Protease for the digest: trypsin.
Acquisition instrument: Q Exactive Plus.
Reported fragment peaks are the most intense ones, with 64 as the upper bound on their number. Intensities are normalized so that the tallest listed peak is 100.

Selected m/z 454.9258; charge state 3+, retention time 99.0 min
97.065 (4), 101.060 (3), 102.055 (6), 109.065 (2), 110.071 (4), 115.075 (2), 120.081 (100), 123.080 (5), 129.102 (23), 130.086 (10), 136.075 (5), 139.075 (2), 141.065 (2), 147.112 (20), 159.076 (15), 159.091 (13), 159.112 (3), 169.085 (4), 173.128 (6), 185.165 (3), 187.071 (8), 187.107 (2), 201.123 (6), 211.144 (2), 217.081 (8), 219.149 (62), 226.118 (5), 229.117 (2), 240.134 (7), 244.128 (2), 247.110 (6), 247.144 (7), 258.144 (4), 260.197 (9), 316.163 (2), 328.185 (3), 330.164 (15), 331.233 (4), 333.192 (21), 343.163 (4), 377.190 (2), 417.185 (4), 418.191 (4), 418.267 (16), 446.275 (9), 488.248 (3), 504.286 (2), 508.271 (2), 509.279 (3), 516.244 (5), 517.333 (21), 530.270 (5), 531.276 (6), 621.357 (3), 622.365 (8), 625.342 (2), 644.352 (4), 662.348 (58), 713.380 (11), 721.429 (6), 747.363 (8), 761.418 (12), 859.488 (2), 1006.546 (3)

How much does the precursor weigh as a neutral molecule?
First m/z − 1.00728, then × 3: 1361.756 Da.

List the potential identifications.
LDKFNEVVSALK
Confidence: high

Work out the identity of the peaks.
mz,ion
102.055,E immonium
120.081,F immonium
129.102,y1-H2O
130.086,y1-NH3
147.112,y1
201.123,a2
229.117,b2
240.134,internal-VSA-H2O
244.128,b4-NH3++
258.144,internal-VSA
260.197,y2
328.185,internal-EVV
331.233,y3
343.163,internal-NEV
418.267,y4
504.286,b4
517.333,y5
625.342,y11++
747.363,b6
859.488,y8
1006.546,y9

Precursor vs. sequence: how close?
m/z (calc) = 454.9258; error = +0.1 ppm.

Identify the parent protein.
Unconventional myosin-VI (Myo6, Q64331), residues 850 to 861.